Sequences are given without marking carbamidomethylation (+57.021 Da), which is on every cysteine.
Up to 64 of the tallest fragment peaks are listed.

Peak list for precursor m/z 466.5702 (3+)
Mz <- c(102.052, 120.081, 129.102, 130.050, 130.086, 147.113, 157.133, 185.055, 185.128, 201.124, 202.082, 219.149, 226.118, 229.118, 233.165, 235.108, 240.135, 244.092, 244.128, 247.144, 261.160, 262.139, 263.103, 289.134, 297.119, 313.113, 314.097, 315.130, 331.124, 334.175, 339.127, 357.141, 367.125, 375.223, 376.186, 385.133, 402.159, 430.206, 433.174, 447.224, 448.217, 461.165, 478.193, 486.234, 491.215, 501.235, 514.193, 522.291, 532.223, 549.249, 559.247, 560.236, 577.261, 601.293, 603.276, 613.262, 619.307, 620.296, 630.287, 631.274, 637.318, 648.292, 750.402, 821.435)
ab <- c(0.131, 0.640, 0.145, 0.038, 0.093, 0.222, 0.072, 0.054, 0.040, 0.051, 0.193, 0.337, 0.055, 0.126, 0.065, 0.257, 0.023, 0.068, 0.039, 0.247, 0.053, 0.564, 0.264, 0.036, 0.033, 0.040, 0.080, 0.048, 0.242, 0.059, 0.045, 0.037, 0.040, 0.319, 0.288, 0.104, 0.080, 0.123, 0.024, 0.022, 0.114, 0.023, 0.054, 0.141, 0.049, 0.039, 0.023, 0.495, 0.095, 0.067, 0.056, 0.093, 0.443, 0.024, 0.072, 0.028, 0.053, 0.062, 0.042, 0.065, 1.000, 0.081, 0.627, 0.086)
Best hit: FVSNEAIDFLDK, probability 0.99
PTMs: none; Chemical formula: C64H96N14O21; Calculated monoisotopic mass: 1396.6874 Da; Bond coverage: 10 of 11; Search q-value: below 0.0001; Source protein: Casein kinase II subunit alpha (SMACR_02854, A0A8S8ZX55); Observed mass: 1396.689 Da
Peaks accounted for: F immonium at 120.081 | y1-H2O+ at 129.102 | y1-NH3+ at 130.086 | y1+ at 147.113 | int AI-CO at 157.133 | int AI at 185.128 | int ID-CO at 201.124 | int SN at 202.082 | a2+ at 219.149 | int ID at 229.118 | int FL-CO at 233.165 | int DF-CO at 235.108 | int NE at 244.092 | y2-H2O+ at 244.128 | b2+ at 247.144 | int FL at 261.160 | y2+ at 262.139 | int DF at 263.103 | int NEA-H2O at 297.119 | int SNE-H2O at 313.113 | int NEA at 315.130 | int SNE at 331.124 | b3+ at 334.175 | y3+ at 375.223 | int IDF at 376.186 | int SNEA at 402.159 | b4-H2O+ at 430.206 | int AIDF at 447.224 | b4+ at 448.217 | int DFLD at 491.215 | y4+ at 522.291 | b5-H2O+ at 559.247 | b5-NH3+ at 560.236 | b5+ at 577.261 | y5-H2O+ at 619.307 | y5-NH3+ at 620.296 | b6-H2O+ at 630.287 | b6-NH3+ at 631.274 | y5+ at 637.318 | b6+ at 648.292 | y6+ at 750.402 | y7+ at 821.435

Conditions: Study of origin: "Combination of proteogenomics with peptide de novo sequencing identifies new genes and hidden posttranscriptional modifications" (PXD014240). Source organism: Sordaria macrospora. Peptides were produced with trypsin as the protease.